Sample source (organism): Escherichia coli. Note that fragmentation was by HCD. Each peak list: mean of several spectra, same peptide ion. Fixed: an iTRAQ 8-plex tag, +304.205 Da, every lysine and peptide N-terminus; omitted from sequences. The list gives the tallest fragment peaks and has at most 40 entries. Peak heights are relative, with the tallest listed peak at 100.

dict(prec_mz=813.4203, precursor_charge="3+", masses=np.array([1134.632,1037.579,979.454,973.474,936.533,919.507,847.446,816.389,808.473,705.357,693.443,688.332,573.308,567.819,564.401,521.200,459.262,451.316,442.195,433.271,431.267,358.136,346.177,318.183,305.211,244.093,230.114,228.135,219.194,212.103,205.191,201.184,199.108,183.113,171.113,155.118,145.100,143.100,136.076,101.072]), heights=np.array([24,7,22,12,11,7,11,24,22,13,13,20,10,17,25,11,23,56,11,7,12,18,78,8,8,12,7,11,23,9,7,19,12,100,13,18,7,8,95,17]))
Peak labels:
mz,ion
973.47,y9
433.27,b1
847.45,b5
101.07,immonium Q
136.08,immonium Y
305.21,cleaved tag
Candidates:
#1 QIADDYLTQLGQGEEQVAR (low, 60%)